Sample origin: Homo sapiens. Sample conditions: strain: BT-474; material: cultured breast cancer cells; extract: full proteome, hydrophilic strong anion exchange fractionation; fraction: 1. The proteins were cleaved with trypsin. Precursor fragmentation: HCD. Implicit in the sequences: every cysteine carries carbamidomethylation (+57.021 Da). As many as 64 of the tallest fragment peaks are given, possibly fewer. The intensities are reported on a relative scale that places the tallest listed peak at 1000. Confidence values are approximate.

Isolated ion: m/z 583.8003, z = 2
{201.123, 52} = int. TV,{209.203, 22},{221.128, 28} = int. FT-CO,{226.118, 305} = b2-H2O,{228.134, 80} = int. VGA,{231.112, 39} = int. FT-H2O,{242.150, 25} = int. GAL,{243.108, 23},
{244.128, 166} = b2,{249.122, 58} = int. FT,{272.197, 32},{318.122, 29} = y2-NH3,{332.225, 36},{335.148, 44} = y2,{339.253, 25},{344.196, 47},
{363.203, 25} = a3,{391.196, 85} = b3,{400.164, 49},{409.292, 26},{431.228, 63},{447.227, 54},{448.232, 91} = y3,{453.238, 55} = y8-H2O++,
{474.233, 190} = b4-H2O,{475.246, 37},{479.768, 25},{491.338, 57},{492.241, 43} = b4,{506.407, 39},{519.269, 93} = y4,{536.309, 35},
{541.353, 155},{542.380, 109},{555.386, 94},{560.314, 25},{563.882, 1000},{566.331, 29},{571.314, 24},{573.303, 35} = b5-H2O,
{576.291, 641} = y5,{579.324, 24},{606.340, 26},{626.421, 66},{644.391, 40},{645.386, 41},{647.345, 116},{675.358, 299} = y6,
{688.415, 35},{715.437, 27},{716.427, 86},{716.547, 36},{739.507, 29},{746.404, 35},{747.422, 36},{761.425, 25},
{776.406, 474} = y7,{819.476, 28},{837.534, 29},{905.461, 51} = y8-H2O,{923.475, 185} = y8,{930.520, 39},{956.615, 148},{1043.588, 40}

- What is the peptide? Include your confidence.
  (+43.01)-SLFTVGALCR - firm

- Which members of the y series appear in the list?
  y2, y3, y4, y5, y6, y7 and y8.

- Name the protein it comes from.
  Nipped-B-like protein (NIPBL, Q6KC79), residues 2143 to 2152.

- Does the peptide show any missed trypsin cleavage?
  No site was missed.

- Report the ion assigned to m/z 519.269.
  The peak at m/z 519.269 belongs to y4, i.e. the last 4 residues (ALCR), charge 1+.